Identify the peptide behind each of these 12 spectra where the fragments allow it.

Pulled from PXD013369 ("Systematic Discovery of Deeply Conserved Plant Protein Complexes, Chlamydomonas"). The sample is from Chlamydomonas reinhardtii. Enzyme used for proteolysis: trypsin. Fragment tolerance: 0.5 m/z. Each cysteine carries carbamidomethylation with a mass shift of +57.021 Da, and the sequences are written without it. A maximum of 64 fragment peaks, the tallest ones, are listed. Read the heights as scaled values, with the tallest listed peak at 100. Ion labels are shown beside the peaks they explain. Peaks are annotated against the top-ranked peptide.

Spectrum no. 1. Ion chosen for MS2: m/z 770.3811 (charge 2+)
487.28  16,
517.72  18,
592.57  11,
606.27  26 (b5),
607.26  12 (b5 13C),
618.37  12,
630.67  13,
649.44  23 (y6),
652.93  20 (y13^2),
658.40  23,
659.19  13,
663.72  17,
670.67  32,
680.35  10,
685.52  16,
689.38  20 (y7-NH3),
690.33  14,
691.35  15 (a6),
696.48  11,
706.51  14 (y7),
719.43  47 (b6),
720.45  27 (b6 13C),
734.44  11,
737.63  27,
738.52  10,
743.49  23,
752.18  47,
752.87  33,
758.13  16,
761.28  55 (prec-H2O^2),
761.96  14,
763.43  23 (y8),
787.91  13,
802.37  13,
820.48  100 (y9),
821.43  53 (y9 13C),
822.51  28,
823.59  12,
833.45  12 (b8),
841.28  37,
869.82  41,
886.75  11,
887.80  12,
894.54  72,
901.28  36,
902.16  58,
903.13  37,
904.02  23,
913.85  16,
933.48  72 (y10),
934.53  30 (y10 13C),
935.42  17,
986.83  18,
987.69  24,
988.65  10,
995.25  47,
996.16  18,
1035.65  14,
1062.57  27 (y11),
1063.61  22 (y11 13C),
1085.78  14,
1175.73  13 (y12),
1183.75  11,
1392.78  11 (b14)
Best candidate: YAELELGGGNMSGLK with an M+1 precursor - 99%

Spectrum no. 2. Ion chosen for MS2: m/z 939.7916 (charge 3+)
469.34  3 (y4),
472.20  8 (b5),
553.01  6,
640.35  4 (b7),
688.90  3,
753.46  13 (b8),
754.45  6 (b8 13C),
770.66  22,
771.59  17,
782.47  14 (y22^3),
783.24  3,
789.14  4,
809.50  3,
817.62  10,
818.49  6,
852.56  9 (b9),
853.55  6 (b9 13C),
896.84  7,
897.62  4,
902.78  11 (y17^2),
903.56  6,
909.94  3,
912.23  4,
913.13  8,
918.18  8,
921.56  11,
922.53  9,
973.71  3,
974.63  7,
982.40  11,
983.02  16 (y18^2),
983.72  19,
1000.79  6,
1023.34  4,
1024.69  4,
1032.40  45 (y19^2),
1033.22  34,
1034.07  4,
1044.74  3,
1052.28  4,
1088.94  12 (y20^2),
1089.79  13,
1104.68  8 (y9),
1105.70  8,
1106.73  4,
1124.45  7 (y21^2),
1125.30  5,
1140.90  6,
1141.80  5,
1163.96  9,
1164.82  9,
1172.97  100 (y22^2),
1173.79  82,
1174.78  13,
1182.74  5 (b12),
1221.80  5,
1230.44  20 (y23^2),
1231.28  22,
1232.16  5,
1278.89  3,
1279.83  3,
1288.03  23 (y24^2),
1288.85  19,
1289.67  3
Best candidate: AGLDDPAIVCGIGSIN(+0.98)GTPFM(+15.99)MIGHQK with an M+1 precursor - 80%; alternatively AGLDDPAIVCGIGSINGTPFM(+15.99)MIGHQK with an M+2 precursor - 5%
The extra dalton could be deamidation or an isotope peak.

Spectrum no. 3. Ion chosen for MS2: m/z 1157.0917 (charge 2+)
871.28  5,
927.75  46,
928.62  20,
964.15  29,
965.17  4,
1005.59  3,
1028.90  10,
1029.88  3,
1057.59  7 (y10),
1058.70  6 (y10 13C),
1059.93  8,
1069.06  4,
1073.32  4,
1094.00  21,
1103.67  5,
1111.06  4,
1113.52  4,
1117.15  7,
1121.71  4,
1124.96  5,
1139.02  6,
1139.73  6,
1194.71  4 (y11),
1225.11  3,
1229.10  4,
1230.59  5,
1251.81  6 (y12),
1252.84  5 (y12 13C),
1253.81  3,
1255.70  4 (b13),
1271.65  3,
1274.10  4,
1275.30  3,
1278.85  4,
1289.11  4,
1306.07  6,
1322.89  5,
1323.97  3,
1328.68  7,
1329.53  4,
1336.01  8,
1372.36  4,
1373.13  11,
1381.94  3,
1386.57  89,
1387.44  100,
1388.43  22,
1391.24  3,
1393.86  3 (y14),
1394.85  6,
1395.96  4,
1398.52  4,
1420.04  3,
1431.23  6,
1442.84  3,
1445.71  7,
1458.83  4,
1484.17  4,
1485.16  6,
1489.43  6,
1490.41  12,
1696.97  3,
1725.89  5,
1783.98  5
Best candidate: MTALLSACAAAGHGEVALAELQK with an M+1 precursor - 70%

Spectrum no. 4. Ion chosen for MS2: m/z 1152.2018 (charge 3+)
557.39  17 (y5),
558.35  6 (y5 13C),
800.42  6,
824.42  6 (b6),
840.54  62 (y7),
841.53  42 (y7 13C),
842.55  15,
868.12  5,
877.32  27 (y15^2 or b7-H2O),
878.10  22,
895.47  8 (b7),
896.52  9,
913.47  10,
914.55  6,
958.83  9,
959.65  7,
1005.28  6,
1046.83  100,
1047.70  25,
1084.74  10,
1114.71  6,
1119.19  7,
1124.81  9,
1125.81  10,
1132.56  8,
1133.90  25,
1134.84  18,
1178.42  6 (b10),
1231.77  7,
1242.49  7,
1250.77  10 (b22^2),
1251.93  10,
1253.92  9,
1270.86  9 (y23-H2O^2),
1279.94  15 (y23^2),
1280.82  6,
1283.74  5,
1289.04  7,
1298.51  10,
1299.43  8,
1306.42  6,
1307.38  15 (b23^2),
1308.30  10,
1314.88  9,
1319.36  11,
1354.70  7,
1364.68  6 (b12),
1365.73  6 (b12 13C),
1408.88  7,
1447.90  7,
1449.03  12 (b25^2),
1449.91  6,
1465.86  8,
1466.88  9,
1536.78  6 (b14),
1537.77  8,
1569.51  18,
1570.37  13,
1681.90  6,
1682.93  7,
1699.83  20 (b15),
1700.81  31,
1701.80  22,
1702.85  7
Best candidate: FVDFEWAGPEGEATYPVCLN(+0.98)TDIPWPEGVR with an M+2 precursor - 80%; alternatively FVDFEWAGPEGEATYPVCLNTDIPWPEGVR with an M+3 precursor - 10%
The extra dalton could be deamidation or an isotope peak.

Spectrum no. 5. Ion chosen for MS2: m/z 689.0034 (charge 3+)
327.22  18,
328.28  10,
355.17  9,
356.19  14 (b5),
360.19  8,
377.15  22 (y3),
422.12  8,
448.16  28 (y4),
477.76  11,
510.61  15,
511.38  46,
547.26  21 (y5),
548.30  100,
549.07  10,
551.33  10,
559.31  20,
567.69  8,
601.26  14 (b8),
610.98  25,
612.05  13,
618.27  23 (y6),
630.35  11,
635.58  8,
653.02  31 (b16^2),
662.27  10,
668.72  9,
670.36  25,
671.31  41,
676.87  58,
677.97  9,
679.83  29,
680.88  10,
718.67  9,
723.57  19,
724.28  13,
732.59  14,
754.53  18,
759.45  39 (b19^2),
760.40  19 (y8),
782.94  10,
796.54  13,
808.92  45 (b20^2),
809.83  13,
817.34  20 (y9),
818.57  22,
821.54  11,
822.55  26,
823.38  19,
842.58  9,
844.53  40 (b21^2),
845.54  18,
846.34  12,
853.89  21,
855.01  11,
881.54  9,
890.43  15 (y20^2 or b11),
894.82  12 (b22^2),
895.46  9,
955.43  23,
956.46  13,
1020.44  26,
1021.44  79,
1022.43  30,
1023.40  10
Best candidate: AAAAASSASSDASAQGAAAVATTR with an M+1 precursor - 90%

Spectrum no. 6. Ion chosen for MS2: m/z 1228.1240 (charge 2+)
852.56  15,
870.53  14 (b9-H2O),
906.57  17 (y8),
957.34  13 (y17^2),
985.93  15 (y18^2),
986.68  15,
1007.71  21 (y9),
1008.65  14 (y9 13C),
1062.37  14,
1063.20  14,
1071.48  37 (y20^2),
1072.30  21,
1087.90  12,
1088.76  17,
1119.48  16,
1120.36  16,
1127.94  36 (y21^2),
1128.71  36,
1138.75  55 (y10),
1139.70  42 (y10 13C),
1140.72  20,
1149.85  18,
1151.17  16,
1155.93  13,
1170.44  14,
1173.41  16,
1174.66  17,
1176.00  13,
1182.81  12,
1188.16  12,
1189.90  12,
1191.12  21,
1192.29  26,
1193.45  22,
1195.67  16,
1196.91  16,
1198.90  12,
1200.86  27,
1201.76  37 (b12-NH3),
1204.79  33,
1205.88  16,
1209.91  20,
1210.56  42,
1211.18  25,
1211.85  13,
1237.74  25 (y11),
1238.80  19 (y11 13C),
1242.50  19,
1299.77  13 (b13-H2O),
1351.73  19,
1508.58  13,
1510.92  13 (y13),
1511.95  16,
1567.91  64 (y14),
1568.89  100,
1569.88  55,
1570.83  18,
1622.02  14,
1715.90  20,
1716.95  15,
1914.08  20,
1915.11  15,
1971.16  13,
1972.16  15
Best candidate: VTLGN(+0.98)GPTFGCIVMTDFLEALAK - 50%; alternatively VTLGNGPTFGCIVMTDFLEALAK with an M+1 precursor - 35%
The extra dalton could be deamidation or an isotope peak.

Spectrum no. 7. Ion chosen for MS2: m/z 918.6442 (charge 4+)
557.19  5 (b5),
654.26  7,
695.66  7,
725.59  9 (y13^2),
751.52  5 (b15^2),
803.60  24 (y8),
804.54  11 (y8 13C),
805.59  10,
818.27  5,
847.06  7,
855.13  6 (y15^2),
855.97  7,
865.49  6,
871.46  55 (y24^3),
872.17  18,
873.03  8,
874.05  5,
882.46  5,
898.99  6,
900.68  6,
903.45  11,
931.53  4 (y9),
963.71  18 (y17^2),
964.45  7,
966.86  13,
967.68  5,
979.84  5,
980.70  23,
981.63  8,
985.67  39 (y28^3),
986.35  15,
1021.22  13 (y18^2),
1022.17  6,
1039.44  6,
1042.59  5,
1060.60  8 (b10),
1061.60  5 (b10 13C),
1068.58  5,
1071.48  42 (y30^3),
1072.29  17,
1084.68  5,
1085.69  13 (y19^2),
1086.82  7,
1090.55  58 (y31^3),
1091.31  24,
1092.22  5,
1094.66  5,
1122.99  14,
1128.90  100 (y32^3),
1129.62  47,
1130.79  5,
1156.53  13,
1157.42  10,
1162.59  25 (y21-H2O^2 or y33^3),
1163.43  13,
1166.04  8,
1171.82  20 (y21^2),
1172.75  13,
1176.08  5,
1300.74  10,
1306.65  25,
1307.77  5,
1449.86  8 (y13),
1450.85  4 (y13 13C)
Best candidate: WTDGPCGGTKPGDGDEDGCVCIELYKPVCGADGK with an M+1 precursor - 99%

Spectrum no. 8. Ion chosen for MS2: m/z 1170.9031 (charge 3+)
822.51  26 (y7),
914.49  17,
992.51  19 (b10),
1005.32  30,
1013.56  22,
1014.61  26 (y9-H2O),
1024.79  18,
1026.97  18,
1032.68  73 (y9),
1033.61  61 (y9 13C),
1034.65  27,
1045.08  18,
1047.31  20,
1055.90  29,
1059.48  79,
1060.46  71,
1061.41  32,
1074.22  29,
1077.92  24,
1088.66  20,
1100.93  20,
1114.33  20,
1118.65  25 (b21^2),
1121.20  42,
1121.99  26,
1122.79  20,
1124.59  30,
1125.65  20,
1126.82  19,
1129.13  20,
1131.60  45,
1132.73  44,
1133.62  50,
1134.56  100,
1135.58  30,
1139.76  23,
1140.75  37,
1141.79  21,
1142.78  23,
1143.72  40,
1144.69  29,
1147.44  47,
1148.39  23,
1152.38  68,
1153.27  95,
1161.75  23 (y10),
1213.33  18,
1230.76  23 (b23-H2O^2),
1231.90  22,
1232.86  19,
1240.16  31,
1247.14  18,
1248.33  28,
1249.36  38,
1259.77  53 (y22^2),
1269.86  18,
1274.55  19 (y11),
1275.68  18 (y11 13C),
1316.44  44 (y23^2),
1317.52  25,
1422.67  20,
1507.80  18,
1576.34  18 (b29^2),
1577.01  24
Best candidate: GGCFSVTGILFQLDN(+0.98)GPDNELLEPIFANMPSR with an M+1 precursor - 40%; alternatively GGCFSVTGILFQLDNGPDNELLEPIFANMPSR with an M+2 precursor - 25%; alternatively GGCFSVTGILFQLDNGPDN(+0.98)ELLEPIFANMPSR with an M+1 precursor - 15%
The extra dalton could be deamidation or an isotope peak.

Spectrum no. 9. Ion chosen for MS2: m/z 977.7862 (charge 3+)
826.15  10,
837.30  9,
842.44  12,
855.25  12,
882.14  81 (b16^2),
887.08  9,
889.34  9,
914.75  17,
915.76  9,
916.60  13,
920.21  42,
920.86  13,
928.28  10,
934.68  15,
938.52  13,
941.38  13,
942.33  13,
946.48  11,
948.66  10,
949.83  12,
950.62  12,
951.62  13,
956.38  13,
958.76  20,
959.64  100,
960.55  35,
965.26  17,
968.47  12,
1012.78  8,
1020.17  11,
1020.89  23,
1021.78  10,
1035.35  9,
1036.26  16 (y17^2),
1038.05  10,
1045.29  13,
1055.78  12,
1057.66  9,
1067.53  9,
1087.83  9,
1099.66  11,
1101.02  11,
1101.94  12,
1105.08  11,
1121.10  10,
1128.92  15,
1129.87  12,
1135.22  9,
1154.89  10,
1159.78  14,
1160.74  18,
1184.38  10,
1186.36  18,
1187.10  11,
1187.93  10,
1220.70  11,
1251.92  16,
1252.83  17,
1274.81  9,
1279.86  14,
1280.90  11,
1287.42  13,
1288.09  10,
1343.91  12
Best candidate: ALTAAMDWLEAN(+0.98)QM(+15.99)AEVEEFEHHLK with an M+1 precursor - 40%

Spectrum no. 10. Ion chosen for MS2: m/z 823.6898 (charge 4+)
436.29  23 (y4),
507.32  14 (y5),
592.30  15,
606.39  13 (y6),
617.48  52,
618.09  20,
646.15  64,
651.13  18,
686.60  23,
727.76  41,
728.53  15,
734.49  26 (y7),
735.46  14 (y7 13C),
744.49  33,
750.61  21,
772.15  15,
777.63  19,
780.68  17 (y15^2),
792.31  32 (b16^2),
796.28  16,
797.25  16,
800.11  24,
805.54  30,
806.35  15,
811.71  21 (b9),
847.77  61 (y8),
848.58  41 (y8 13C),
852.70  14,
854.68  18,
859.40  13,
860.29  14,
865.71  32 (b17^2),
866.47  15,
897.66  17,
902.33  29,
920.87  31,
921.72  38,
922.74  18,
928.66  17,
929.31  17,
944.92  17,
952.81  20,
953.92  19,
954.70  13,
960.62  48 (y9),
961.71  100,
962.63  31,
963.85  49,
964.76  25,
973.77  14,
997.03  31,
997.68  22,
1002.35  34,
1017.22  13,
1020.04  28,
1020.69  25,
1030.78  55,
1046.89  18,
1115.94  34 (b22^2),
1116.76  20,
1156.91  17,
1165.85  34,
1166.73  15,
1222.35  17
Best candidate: TIANAVVAADKTLDAQFSQNNGVLLQVAGTMK with an M+3 precursor - 45%; alternatively TIANAVVAADKTLDAQFSQNN(+0.98)GVLLQVAGTMK with an M+2 precursor - 25%; alternatively TIANAVVAADKTLDAQFSQN(+0.98)NGVLLQVAGTMK with an M+2 precursor - 10%
The extra dalton could be deamidation or an isotope peak.

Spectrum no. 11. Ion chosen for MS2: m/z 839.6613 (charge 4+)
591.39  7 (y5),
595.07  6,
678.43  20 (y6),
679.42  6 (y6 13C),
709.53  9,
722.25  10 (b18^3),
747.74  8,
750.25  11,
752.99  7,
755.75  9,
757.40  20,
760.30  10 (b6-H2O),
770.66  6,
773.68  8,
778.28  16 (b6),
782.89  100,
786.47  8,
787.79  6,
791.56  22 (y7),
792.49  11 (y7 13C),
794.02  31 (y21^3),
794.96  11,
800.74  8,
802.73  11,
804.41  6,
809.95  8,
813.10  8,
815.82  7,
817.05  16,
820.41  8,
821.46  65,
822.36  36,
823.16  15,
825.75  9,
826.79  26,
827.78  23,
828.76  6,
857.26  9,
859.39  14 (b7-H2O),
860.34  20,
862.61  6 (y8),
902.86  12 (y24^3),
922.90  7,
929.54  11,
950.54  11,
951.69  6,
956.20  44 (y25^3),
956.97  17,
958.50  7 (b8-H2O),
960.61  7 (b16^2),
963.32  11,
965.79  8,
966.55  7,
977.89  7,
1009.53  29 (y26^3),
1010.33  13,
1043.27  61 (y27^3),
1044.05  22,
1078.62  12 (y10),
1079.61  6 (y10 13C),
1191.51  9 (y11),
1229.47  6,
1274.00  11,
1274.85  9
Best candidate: EVTCCQVVIQHIEDAHMLLDTAISEAMLK with an M+1 precursor - 99%

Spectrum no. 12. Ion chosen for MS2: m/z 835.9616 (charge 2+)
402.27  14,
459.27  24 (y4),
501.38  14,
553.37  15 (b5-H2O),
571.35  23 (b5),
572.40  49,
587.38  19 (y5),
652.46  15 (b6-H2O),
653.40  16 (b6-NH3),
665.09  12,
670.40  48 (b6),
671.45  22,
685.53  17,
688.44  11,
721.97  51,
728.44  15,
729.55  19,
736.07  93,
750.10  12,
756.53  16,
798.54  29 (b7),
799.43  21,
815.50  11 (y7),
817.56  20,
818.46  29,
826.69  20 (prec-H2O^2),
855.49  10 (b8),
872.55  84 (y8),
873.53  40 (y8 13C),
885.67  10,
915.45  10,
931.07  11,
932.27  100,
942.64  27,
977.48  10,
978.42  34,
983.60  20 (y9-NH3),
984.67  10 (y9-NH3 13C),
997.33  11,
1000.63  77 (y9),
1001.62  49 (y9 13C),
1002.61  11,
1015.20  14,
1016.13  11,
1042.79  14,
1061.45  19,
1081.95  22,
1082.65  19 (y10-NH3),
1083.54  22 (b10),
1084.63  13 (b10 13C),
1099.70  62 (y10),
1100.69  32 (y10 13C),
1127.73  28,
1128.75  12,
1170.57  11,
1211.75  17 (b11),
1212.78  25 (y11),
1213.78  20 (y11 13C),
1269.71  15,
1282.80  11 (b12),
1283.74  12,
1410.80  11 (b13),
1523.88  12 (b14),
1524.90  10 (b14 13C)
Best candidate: SQLELVQGDIQAQIK with an M+1 precursor - 99%